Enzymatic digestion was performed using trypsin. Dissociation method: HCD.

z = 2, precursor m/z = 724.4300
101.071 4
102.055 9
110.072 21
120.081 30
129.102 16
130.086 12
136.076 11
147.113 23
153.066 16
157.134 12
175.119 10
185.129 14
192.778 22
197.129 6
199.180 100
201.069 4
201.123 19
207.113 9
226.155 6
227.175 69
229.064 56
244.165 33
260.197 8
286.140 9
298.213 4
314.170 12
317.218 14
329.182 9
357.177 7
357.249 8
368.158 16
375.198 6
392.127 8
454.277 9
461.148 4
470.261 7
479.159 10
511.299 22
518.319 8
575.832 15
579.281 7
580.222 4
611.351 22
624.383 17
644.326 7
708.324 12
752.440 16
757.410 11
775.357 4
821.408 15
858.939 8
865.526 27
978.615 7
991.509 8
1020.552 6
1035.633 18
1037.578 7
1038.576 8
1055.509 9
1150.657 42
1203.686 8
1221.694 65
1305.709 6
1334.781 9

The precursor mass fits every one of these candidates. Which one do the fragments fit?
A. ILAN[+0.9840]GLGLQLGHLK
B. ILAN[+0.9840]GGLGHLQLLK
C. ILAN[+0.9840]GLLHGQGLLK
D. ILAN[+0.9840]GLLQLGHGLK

D.

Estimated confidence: 90%
Fragment matches: 199.180: a2 | 227.175: b2 | 1221.694: y12 | 1150.657: y11 | 865.526: y8 | 147.113: y1 | 511.299: y5 | 611.351: y12++ | 110.072: imm(H) | 1035.633: y10 | 624.383: y6 | 752.440: y7 | 129.102: y1-H2O | 575.832: y11++ | 185.129: internal LA | 317.218: y3 | 157.134: internal LA-CO | 130.086: y1-NH3 | 454.277: y4 | 1334.781: y13 | 286.140: internal N[+0.9840]GL | 260.197: y2 | 518.319: y10++ | 470.261: b5 | 357.177: internal LAN[+0.9840]G | 978.615: y9 | 101.071: imm(Q) | 298.213: b3